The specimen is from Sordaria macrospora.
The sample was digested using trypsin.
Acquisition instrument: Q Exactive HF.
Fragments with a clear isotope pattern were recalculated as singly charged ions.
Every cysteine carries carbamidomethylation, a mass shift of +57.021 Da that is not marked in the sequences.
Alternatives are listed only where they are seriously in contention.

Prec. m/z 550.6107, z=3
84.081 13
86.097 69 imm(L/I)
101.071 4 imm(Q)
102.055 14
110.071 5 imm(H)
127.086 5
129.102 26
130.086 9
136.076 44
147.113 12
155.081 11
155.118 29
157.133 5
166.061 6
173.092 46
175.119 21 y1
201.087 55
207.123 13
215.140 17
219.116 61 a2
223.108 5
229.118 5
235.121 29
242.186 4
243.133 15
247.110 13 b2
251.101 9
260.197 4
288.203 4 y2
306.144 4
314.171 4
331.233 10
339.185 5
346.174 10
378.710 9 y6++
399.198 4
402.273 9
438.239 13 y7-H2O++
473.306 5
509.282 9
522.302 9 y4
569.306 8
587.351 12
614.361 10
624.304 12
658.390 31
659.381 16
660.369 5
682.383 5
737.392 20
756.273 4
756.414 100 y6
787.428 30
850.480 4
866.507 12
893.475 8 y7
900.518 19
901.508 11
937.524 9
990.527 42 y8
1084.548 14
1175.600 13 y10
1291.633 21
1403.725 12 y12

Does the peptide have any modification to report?
Yes, the peptide bears oxidation on M1.

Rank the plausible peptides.
M(+15.99)VIDGQPHPHSFLR (confident)

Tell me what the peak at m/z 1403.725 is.
Ion: y12. m/z: 1403.725. Corresponds to the last 12 residues (IDGQPHPHSFLR), charge 1+.

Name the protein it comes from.
Uricase (SMACR_02127, A0A8S8ZWE1), residues 123 to 136.

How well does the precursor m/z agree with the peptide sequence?
Using the theoretical m/z of 550.6121, one obtains an error of -2.5 ppm.